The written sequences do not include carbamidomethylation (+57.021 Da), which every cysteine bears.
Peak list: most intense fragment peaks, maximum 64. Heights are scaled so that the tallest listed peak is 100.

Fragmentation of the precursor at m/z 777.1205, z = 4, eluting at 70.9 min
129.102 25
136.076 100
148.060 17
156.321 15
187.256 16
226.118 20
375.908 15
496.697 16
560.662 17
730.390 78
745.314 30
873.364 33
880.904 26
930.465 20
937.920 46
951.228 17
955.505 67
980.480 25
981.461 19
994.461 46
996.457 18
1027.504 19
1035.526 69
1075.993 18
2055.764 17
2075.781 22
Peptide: DQRETDQYPIDDRQNLYPQPPRPTY
Confidence: 90%
Other possibilities: nothing close
PTMs: none | Chemical formula: C135H201N39O46 | Monoisotopic mass: 3104.4588 Da | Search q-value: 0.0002 | Taxon: Trichoplusia ni | Measured neutral mass: 3104.453 Da
Annotation: {"136.08": "imm Y", "730.39": "y(6)", "1035.53": "y(17)^2", "955.51": "y(8)", "994.46": "b(16)^2", "937.92": "b(15)^2", "745.31": "b(6)", "880.90": "b(14)^2", "226.12": "int PQ", "930.47": "y(15)^2", "1075.99": "b(17)^2"}

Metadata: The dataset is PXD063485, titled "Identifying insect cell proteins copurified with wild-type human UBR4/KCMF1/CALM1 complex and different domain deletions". The sample was taken from Trichoplusia ni. Conditions of this sample: strain: High Five cells; material: purified recombinant human UBR4/KCMF1/CALM1 complex with copurified insect proteins; extract: HisTrap affinity and size-exclusion purification. Cleaved with Asp-N. Acquisition details: instrument Orbitrap Exploris 480, fragmentation HCD.